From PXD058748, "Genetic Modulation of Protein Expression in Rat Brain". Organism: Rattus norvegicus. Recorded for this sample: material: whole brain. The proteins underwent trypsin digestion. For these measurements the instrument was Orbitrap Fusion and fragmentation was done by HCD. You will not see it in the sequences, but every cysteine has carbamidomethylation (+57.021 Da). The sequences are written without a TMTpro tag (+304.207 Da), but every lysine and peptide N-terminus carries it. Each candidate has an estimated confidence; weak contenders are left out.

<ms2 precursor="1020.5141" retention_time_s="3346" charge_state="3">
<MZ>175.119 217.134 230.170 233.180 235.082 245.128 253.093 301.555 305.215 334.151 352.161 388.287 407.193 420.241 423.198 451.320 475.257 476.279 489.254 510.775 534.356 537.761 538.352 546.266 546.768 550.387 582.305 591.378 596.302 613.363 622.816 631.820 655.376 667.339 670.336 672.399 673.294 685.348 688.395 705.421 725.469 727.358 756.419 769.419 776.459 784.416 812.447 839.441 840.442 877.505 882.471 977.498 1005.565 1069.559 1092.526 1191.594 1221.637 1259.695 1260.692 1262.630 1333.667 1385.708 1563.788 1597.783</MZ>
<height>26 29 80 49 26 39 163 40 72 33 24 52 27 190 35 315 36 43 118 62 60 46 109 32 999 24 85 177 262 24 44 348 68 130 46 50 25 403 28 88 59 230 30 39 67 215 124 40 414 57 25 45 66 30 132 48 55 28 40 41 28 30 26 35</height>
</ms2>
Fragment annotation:
mz,ion
451.320,y1+
655.376,y3+
769.419,y4+
1069.559,y8+
420.241,b1+
670.336,b3+
727.358,b4+
840.442,b5+
977.498,b6+
489.254,b6++
1092.526,b7+
546.768,b7++
1191.594,b8+
596.302,b8++
1262.630,b9+
631.820,b9++
1333.667,b10+
667.339,b10++
534.356,y2-CH4SO+
591.378,y3-CH4SO+
705.421,y4-CH4SO+
776.459,y5-CH4SO+
877.505,y6-CH4SO+
1005.565,y8-CH4SO+
1221.637,y10-CH4SO+
1563.788,y14-CH4SO+
537.761,b7-H2O++
622.816,b9-H2O++
812.447,a5+
253.093,int HD
352.161,int HDV
423.198,int GLHD
305.215,whole tag
Peptide call: DYSGLHDVAAVGDGLSEGATANGM[+15.9949]K
How sure: 95%
Modified residues: oxidation on M24; Molecular formula: C117[13C]14H209N31[15N]4O46S; Monoisotopic mass: 3058.5163 Da; Mass error: +1.4 ppm; Bond coverage: 13 of 24; Neutral mass: 3058.520 Da